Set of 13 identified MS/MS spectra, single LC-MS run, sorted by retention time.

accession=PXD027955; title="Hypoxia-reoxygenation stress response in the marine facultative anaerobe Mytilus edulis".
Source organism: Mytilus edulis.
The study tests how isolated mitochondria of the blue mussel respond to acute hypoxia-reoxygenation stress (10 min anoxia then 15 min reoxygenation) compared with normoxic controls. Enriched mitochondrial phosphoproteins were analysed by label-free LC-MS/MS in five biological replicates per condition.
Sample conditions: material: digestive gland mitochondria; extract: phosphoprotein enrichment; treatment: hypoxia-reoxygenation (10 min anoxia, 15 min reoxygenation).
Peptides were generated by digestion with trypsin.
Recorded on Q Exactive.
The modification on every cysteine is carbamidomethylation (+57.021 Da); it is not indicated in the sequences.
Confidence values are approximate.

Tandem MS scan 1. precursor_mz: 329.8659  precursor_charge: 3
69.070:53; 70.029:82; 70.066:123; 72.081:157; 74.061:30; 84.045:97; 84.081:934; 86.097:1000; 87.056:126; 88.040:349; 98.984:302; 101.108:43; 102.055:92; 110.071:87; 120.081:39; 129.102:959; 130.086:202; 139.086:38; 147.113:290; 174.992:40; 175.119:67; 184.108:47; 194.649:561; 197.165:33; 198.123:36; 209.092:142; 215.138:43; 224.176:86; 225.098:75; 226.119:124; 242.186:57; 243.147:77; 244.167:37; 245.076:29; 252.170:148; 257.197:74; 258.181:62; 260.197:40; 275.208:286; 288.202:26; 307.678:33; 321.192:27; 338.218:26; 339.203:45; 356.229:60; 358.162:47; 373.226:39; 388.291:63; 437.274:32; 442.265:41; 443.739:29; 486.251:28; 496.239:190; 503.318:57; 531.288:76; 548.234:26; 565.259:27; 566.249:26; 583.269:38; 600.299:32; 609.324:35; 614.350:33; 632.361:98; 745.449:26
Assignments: 147.113 is y1 +K; 74.061 is y1^2; 275.208 is y2 +K; 388.291 is y3 +I; 194.649 is y3^2; 503.318 is y4 +D; 632.361 is y5 +E; 745.449 is y6 +I; 373.226 is y6^2; 437.274 is y7^2 +K; 243.147 is b2 +NK; 356.229 is b3 +I; 600.299 is b5 +ED; 129.102 is y1-H2O; 130.086 is y1-NH3; 257.197 is y2-H2O; 258.181 is y2-NH3; 614.350 is y5-H2O; 307.678 is y5-H2O^2; 226.119 is b2-NH3; 338.218 is b3-H2O; 339.203 is b3-NH3; 583.269 is b5-NH3; 87.056 is a1; 242.186 is KI internal; 245.076 is ED internal; 358.162 is IED internal; 84.045 is immonium E-H2O; 84.081 is immonium K-NH3; 86.097 is immonium L/I; 88.040 is immonium D; 101.108 is immonium K; 102.055 is immonium E
Possible peptides:
#1 NKIEDIKK - 99%
Modified residues: none; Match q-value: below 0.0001; Residues the ladder does not order: none

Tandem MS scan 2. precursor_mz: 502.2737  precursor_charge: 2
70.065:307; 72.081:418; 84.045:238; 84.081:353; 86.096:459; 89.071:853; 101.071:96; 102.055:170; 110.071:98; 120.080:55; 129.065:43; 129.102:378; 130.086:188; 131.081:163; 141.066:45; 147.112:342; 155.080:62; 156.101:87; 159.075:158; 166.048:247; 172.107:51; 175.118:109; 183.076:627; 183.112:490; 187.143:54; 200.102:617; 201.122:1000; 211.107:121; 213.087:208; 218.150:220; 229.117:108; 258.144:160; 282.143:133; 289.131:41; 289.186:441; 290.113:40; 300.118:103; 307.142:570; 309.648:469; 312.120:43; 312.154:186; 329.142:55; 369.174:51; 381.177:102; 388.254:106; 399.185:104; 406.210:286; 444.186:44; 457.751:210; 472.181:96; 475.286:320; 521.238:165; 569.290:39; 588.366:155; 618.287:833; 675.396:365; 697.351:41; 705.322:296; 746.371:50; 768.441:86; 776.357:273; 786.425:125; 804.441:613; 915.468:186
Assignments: 147.112 is y1 +K; 218.150 is y2 +A; 289.186 is y3 +A; 388.254 is y4 +V; 475.286 is y5 +S; 588.366 is y6 +L; 675.396 is y7 +S; 804.441 is y8 +E; 200.102 is b2 +AQ; 329.142 is b3 +E; 129.102 is y1-H2O; 130.086 is y1-NH3; 201.122 is y2-NH3; 786.425 is y8-H2O; 915.468 is y9-NH3; 457.751 is y9-H2O^2; 183.076 is b2-NH3; 312.120 is b3-NH3; 697.351 is b7-H2O; 172.107 is a2; 258.144 is SVA internal; 72.081 is immonium V; 84.045 is immonium E-H2O; 84.081 is immonium K-NH3; 86.096 is immonium L/I; 101.071 is immonium Q; 102.055 is immonium E
Possible peptides:
#1 AQESLSVAAK - 99%
Modified residues: none; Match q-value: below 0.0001; Source protein: Thiaminase-2/PQQC domain-containing protein (MEDL_62801, A0A8S3VBT5); Taxon: Mytilus edulis; Residues the ladder does not order: A1-Q2
Likely interfering peptide: EVASPDVCK, charge 2, m/z 502.74; its peaks: 229.117 is b2; 307.142 is y2; 406.210 is y3; 521.238 is y4; 618.287 is y5; 705.322 is y6; 776.357 is y7

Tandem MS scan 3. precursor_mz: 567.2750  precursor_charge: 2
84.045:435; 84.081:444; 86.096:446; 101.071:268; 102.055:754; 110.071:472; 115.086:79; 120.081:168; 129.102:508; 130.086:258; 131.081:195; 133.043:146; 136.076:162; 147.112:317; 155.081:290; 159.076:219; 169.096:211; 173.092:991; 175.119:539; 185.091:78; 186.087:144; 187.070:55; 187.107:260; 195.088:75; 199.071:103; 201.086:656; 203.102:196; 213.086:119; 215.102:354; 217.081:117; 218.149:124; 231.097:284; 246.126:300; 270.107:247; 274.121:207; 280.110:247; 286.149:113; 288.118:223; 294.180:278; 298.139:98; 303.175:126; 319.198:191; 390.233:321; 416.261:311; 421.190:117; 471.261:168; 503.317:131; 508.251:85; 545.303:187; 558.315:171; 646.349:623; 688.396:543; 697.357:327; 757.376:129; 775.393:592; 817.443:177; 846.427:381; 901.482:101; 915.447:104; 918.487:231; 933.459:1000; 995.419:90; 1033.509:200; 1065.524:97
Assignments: 175.119 is y1 +R; 303.175 is y2 +Q; 416.261 is y3 +L; 545.303 is y4 +E; 646.349 is y5 +T; 775.393 is y6 +E; 846.427 is y7 +A; 933.459 is y8 +S; 201.086 is b2 +AE; 288.118 is b3 +S; 286.149 is y2-NH3; 757.376 is y6-H2O; 915.447 is y8-H2O; 270.107 is b3-H2O; 173.092 is a2; 84.045 is immonium E-H2O; 86.096 is immonium L/I; 101.071 is immonium Q; 102.055 is immonium E
Possible peptides:
#1 AESAETELQR - 99%
Modified residues: none; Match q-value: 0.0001; Residues the ladder does not order: A1-E2

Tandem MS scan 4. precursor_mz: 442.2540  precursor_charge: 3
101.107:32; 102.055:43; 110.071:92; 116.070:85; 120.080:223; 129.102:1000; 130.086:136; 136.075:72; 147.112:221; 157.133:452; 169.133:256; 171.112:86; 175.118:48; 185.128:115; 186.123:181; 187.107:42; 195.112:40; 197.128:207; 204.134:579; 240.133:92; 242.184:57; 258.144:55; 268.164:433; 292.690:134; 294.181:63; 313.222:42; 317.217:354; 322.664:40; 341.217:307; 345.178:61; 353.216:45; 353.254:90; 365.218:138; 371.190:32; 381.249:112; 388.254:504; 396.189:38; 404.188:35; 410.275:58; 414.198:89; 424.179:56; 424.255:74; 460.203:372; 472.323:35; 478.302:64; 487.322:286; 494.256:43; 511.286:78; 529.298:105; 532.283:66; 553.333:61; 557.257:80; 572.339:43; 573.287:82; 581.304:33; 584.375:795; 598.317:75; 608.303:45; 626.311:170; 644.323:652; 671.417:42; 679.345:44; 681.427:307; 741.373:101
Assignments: 147.112 is y1 +K; 204.134 is y2 +G; 317.217 is y3 +L; 388.254 is y4 +A; 487.322 is y5 +V; 584.375 is y6 +P; 292.690 is y6^2; 681.427 is y7 +P; 341.217 is y7^2; 185.128 is b2 +AL; 313.222 is b3 +K; 529.298 is b5 +ES; 644.323 is b6 +D; 322.664 is b6^2; 741.373 is b7 +P; 371.190 is b7^2; 129.102 is y1-H2O; 130.086 is y1-NH3; 186.123 is y2-H2O; 187.107 is y2-NH3; 424.255 is b4-H2O; 511.286 is b5-H2O; 626.311 is b6-H2O; 581.304 is b12-NH3^2; 157.133 is a2; 169.133 is PV-CO internal; 171.112 is VA internal; 195.112 is PP internal; 197.128 is PV internal; 240.133 is KE-H2O internal; 242.184 is LK internal; 258.144 is KE internal; 268.164 is PVA internal; 294.181 is PPV internal; 345.178 is KES internal; 365.218 is PPVA internal; 381.249 is PVAL internal; 460.203 is KESD internal; 478.302 is PPVAL internal; 101.107 is immonium K; 102.055 is immonium E
Possible peptides:
#1 ALKESDPPVALGK - 99%
Modified residues: none; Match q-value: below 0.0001; Source protein: Protein disulfide-isomerase (MEDL_18638, A0A8S3RB33); Taxon: Mytilus edulis; Residues the ladder does not order: A1-L2, E4-S5

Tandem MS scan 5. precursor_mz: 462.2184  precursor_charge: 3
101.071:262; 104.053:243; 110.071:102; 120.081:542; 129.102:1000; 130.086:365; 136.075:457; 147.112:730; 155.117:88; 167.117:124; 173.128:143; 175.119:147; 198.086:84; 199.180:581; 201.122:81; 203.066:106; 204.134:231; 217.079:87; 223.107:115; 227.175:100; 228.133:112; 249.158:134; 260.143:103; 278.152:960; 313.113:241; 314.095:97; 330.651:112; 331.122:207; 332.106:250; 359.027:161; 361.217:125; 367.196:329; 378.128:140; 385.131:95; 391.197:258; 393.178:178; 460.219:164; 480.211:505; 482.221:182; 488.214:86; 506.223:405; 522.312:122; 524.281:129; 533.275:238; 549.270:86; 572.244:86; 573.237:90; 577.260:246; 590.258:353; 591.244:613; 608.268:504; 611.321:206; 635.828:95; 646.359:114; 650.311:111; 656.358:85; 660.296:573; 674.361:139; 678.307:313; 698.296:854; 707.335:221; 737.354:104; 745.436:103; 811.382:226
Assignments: 147.112 is y1 +K; 278.152 is y2 +M; 393.178 is y3 +D; 480.211 is y4 +S; 608.268 is y5 +Q; 707.335 is y6 +V; 391.197 is b3 +KFD; 506.223 is b4 +D; 577.260 is b5 +A; 678.307 is b6 +T; 129.102 is y1-H2O; 130.086 is y1-NH3; 260.143 is y2-H2O; 590.258 is y5-H2O; 591.244 is y5-NH3; 488.214 is b4-H2O; 660.296 is b6-H2O; 330.651 is b6-H2O^2; 650.311 is a6; 173.128 is TV-CO internal; 201.122 is TV internal; 203.066 is SD internal; 228.133 is VQ internal; 313.113 is QSD-H2O internal; 331.122 is QSD internal; 378.128 is FDD internal; 101.071 is immonium Q; 104.053 is immonium M; 120.081 is immonium F
Possible peptides:
#1 KFDDATVQSDMK - 99%
Modified residues: none; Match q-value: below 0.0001; Residues the ladder does not order: K1-D3

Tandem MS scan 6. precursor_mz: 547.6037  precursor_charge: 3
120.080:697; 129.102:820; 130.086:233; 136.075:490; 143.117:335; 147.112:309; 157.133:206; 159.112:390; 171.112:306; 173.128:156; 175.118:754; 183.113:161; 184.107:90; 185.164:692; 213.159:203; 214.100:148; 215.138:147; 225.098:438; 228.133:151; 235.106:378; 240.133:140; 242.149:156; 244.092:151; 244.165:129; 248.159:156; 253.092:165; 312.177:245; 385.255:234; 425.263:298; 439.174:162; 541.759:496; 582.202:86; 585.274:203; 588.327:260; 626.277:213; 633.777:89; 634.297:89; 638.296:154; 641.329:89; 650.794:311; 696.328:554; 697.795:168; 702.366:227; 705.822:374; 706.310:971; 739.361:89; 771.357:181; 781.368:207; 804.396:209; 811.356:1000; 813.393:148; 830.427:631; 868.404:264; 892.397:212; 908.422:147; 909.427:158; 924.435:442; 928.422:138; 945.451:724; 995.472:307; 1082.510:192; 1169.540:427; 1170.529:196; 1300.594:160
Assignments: 175.118 is y1 +R; 312.177 is y2 +H; 425.263 is y3 +L; 588.327 is y4 +Y; 702.366 is y5 +N; 830.427 is y6 +Q; 945.451 is y7 +D; 1082.510 is y8 +H; 541.759 is y8^2; 1169.540 is y9 +S; 585.274 is y9^2; 1300.594 is y10 +M; 650.794 is y10^2; 213.159 is b2 +VL; 813.393 is y6-NH3; 928.422 is y7-NH3; 705.822 is y11-H2O^2; 706.310 is y11-NH3^2; 185.164 is a2; 225.098 is SH internal; 242.149 is LQ internal; 244.092 is DQ internal; 253.092 is HD internal; 136.075 is immonium Y
Possible peptides:
#1 VLQMSHDQNYLHR - 99%
Modified residues: none; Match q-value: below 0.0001; Source protein: PPP2R1 (MEDL_18383, A0A8S3R522); Taxon: Mytilus edulis; Residues the ladder does not order: V1-L2

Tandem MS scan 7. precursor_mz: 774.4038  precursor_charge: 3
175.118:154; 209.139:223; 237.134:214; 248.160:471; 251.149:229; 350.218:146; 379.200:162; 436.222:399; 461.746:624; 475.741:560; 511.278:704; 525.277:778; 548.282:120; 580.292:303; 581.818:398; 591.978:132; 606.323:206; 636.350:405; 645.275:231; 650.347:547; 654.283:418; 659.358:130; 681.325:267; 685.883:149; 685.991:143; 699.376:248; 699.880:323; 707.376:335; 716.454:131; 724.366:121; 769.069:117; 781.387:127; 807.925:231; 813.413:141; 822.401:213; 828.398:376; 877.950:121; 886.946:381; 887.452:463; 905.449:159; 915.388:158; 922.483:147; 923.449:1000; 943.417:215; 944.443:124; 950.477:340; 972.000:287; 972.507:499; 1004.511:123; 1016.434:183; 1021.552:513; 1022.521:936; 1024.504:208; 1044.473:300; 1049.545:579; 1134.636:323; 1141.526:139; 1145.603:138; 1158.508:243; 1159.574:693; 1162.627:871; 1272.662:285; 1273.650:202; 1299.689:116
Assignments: 248.160 is y2 +TK; 379.200 is y3 +M; 436.222 is y4 +G; 606.323 is y6 +GI; 707.376 is y7 +T; 822.401 is y8 +D; 923.449 is y9 +T; 1022.521 is y10 +V; 1159.574 is y11 +H; 580.292 is y11^2; 1272.662 is y12 +L; 699.376 is b6; 813.413 is b7 +N; 950.477 is b8 +H; 475.741 is b8^2; 1049.545 is b9 +V; 525.277 is b9^2; 1162.627 is b10 +L; 581.818 is b10^2; 1299.689 is b11 +H; 650.347 is b11^2; 699.880 is b12^2 +V; 807.925 is b14^2 +TD; 886.946 is b16^2 +TG; 972.000 is b18^2 +IG; 1004.511 is y10-H2O; 1145.603 is b10-NH3; 877.950 is b16-H2O^2; 922.483 is a8; 1021.552 is a9; 1134.636 is a10; 209.139 is HV-CO internal; 237.134 is HV internal; 251.149 is LH internal; 350.218 is HVL internal; 887.452 is b16^2+i; 972.507 is b18^2+i
Possible peptides:
#1 IKADRDNHVLHVTDTGIGMTK - 99%
Modified residues: none; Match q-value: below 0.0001; Source protein: HSP90B (MEDL_30204, A0A8S3S5L7); Taxon: Mytilus edulis; Residues the ladder does not order: I1-D6, T20-K21

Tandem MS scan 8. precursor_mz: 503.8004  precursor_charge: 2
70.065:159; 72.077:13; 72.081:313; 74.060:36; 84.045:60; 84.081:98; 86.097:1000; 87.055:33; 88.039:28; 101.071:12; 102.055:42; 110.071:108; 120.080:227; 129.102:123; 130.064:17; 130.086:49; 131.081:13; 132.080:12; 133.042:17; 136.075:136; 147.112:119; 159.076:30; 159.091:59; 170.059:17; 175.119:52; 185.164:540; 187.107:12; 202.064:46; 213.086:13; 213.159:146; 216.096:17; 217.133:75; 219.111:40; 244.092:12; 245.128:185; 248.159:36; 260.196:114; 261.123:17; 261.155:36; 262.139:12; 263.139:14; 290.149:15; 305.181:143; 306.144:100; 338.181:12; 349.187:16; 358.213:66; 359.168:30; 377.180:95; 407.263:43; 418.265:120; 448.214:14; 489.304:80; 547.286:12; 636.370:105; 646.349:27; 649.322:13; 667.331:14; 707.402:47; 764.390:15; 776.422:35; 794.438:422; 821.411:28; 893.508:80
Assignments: 147.112 is y1 +K; 248.159 is y2 +T; 305.181 is y3 +G; 418.265 is y4 +L; 489.304 is y5 +A; 636.370 is y6 +F; 707.402 is y7 +A; 794.438 is y8 +S; 893.508 is y9 +V; 213.159 is b2 +IV; 129.102 is y1-H2O; 130.086 is y1-NH3; 776.422 is y8-H2O; 185.164 is a2; 131.081 is SA-CO internal; 159.076 is SA internal; 187.107 is VS internal; 219.111 is AF internal; 290.149 is AFA internal; 306.144 is SAF internal; 377.180 is SAFA internal; 72.081 is immonium V; 74.060 is immonium T; 84.081 is immonium K-NH3; 86.097 is immonium L/I; 120.080 is immonium F
Possible peptides:
#1 IVSAFALGTK - 99%
Modified residues: none; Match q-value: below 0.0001; Residues the ladder does not order: none

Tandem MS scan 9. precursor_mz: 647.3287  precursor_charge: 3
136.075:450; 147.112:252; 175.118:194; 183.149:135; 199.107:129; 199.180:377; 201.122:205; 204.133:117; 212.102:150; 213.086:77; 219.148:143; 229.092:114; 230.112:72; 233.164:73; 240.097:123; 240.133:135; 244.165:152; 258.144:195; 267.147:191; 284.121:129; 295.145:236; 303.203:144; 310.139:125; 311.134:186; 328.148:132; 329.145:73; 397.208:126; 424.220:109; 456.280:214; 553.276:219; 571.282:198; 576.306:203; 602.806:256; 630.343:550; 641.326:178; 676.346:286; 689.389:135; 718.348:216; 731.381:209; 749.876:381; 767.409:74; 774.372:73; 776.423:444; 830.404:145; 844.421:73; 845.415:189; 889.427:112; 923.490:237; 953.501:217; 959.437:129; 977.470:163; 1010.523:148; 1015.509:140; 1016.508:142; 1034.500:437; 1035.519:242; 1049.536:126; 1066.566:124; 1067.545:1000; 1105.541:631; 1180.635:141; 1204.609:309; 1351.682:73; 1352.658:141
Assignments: 147.112 is y1 +K; 977.470 is y8; 1034.500 is y9 +G; 1105.541 is y10 +A; 553.276 is y10^2; 1204.609 is y11 +V; 602.806 is y11^2; 1351.682 is y12 +F; 676.346 is y12^2; 749.876 is y13^2 +F; 329.145 is b3 +QEA; 258.144 is y2-H2O; 1016.508 is y9-H2O; 240.097 is b2-H2O; 311.134 is b3-H2O; 424.220 is b4-H2O; 571.282 is b5-H2O; 718.348 is b6-H2O; 889.427 is b8-NH3; 774.372 is b14-H2O^2; 230.112 is a2; 641.326 is precursor-H2O^3
Possible peptides:
#1 QEAIFFVAGTSREEVEK - 90%
Modified residues: none; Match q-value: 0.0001; Source protein: HSP90B (MEDL_30224, A0A8S3SEB5); Taxon: Mytilus edulis; Residues the ladder does not order: Q1-A3, T10-E16

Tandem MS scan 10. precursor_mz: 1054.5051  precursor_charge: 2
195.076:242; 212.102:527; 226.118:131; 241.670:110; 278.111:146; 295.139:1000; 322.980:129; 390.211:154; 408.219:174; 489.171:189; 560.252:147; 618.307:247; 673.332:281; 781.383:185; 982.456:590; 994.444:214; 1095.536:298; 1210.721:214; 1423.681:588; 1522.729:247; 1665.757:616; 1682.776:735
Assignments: 781.383 is y6; 982.456 is y8 +NS; 1095.536 is y9 +I; 1423.681 is y12 +NDV; 1682.776 is y14 +CV; 212.102 is b2 +NP; 1665.757 is y14-NH3; 195.076 is b2-NH3; 295.139 is b3-H2O; 408.219 is b4-H2O; 278.111 is YN internal
Possible peptides:
#1 NPTICVNDVINSYNNDKK - 90%
Modified residues: only the fixed ones; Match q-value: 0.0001; Source protein: HLCS (MEDL_61780, A0A8S3V5B8); Taxon: Mytilus edulis; Residues the ladder does not order: N1-P2, T3-I4, C5-V6, N7-V9, N11-S12, Y13-K18

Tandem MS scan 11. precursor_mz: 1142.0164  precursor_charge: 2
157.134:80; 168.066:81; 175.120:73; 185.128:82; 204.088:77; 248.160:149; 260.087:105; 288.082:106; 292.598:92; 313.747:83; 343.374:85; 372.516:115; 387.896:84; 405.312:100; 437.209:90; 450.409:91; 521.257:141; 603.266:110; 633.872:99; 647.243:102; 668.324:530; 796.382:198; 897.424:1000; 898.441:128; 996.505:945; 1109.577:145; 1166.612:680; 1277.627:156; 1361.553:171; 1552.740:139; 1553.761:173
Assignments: 248.160 is y2 +TK; 521.257 is y5 +SDA; 668.324 is y6 +F; 796.382 is y7 +Q; 897.424 is y8 +T; 996.505 is y9 +V; 1109.577 is y10 +I; 1166.612 is y11 +G; 1552.740 is y14 +EEQ; 185.128 is b2 +AL; 1277.627 is y12-NH3; 157.134 is a2; 260.087 is SGD internal; 288.082 is GDD internal
Possible peptides:
#1 ALSGDDGDEEQGIVTQFSDATK - 90%
Modified residues: none; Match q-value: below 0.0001; Source protein: Vesicle transport protein (MEDL_54399, A0A8S3UIA5); Taxon: Mytilus edulis; Residues the ladder does not order: A1-L2, S3-D8, E9-Q11, S18-A20, T21-K22

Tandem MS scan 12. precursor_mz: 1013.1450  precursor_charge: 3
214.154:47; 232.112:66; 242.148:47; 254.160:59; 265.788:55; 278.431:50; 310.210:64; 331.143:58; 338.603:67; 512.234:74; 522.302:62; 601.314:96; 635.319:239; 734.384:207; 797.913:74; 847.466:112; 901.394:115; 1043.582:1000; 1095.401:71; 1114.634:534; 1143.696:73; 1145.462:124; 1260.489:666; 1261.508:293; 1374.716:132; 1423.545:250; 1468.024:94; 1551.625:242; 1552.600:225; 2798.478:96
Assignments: 635.319 is y5; 734.384 is y6 +V; 847.466 is y7 +L; 1043.582 is y9 +PV; 522.302 is y9^2; 1114.634 is y10 +A; 254.160 is b2 +RP; 901.394 is b7; 1145.462 is b9 +ED; 1260.489 is b10 +D; 1423.545 is b11 +Y; 1551.625 is b12 +Q; 214.154 is QI-CO internal; 242.148 is QI internal; 310.210 is PVL internal; 331.143 is CVA internal
Possible peptides:
#1 RPVSCWDEDDYQICVAPVLVCTQVK - 90%
Modified residues: only the fixed ones; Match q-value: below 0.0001; Source protein: ADPGK (MEDL_43337, A0A8S3THE2); Taxon: Mytilus edulis; Residues the ladder does not order: R1-P2, V3-D7, E8-D9, I13-V15, P17-V18, C21-K25

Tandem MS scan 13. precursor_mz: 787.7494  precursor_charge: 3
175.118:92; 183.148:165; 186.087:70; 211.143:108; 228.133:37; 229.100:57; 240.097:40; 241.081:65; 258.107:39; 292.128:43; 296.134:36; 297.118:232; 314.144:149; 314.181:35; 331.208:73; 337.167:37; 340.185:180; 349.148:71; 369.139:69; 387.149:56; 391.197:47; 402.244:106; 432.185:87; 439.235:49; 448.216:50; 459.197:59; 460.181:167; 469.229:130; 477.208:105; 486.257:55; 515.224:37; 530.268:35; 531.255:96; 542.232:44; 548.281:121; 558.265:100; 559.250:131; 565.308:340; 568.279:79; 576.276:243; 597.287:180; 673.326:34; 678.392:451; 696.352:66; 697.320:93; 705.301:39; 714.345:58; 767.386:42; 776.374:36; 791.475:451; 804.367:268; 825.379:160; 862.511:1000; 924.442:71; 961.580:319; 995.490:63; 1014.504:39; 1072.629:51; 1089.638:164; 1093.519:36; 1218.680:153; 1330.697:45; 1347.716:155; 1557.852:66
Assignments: 175.118 is y1 +R; 331.208 is y3 +GV; 402.244 is y4 +A; 565.308 is y5 +Y; 678.392 is y6 +I; 791.475 is y7 +I; 862.511 is y8 +A; 961.580 is y9 +V; 1089.638 is y10 +Q; 1218.680 is y11 +E; 1347.716 is y12 +E; 1557.852 is y14 +PI; 186.087 is b2 +QG; 314.144 is b3 +Q; 477.208 is b4 +Y; 576.276 is b5 +V; 673.326 is b6 +P; 804.367 is b7 +M; 1014.504 is b9 +PI; 314.181 is y3-NH3; 548.281 is y5-NH3; 1330.697 is y12-NH3; 296.134 is b3-H2O; 297.118 is b3-NH3; 459.197 is b4-H2O; 460.181 is b4-NH3; 558.265 is b5-H2O; 559.250 is b5-NH3; 776.374 is a7; 183.148 is PI-CO internal; 211.143 is PI internal; 228.133 is QV internal; 229.100 is PM internal; 240.097 is EQ-H2O internal; 258.107 is EQ internal; 292.128 is QY internal; 340.185 is PIE internal; 349.148 is GQY internal; 369.139 is EEQ-H2O internal; 387.149 is EEQ internal; 391.197 is QYV internal; 439.235 is PMPI internal; 448.216 is GQYV internal; 469.229 is PIEE internal; 568.279 is PMPIE internal; 597.287 is PIEEQ internal; 696.352 is PIEEQV internal; 697.320 is PMPIEE internal
Possible peptides:
#1 QGQYVPMPIEEQVAIIYAGVR - 99%
Modified residues: none; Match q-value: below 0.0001; Residues the ladder does not order: Q1-G2, P8-I9, G19-V20